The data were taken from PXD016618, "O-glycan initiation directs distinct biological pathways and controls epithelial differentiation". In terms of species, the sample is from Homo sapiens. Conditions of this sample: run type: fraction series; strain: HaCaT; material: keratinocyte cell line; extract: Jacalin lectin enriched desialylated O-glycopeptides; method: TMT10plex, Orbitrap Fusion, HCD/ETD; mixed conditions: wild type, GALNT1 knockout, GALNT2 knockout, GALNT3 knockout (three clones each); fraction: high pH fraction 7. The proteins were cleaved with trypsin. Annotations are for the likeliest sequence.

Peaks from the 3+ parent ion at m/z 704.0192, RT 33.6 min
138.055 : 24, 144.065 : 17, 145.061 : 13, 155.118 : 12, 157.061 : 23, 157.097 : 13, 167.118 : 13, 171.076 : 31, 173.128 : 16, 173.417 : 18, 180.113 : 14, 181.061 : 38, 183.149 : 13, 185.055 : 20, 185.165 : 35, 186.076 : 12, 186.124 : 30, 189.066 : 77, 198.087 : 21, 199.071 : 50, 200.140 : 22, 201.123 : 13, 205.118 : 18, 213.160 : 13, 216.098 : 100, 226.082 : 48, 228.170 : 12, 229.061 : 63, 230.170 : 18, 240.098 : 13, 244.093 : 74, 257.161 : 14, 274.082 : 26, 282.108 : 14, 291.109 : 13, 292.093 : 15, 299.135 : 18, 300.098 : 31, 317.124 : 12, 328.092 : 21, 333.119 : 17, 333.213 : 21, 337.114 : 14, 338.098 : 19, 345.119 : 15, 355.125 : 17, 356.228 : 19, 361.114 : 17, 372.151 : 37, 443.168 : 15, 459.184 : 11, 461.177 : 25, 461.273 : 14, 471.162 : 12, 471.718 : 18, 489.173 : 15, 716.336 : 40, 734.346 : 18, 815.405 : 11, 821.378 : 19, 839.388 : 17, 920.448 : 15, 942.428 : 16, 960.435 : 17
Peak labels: tag ion 230.170, a1 333.213, a3 461.273, b6-H2O 716.336, b6 734.346, b8-H2O 920.448
Call: [+229.1629]-MGAGMGFGLERMAAPIDR picked at isotope +1
How sure: low, 55%
Alternative assignments: other [low, 45%]
Neutral mass: 2109.036 Da (M+1 peak)